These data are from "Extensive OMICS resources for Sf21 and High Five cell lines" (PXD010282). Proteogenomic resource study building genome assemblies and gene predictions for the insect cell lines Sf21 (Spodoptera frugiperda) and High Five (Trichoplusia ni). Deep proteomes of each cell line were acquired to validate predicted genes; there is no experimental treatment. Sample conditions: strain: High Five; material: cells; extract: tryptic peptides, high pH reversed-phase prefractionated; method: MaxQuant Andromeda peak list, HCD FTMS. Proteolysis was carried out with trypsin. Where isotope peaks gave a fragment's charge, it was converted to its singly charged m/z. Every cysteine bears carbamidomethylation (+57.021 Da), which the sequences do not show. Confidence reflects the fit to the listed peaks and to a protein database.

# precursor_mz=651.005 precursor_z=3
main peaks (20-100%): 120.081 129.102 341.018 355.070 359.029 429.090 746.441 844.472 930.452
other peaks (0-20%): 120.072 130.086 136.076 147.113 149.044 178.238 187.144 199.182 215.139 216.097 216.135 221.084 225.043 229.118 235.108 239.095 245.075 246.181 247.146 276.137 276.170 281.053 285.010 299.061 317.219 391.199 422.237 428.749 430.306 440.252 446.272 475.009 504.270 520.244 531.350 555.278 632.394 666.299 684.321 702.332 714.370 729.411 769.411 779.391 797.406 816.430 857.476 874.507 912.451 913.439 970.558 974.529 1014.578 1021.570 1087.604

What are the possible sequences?
1. ESKIDEIDFQNTTLAVK (99%)

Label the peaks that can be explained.
120.081 -> imm F | 746.441 -> y7 | 930.452 -> b8 | 129.102 -> y1-H2O | 684.321 -> b6-H2O | 857.476 -> y8-NH3 | 702.332 -> b6 | 317.219 -> y3 | 147.113 -> y1 | 440.252 -> b4-H2O | 874.507 -> y8 | 531.350 -> y5 | 555.278 -> b5-H2O | 428.749 -> y8-H2O²⁺ | 246.181 -> y2 | 632.394 -> y6 | 430.306 -> y4 | 130.086 -> y1-NH3 | 797.406 -> b7-H2O | 729.411 -> y7-NH3 | 1021.570 -> y9

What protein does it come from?
Fas-associated death domain protein-like (LOC113502307, A0A7E5WG00, Trichoplusia ni), residues 162 to 178.

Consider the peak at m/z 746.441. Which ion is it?
m/z 746.441 corresponds to y7, i.e. the last 7 residues (NTTLAVK), charge 1+.

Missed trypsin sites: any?
No cut occurred after K3, so the count is 1.

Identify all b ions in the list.
b6 and b8.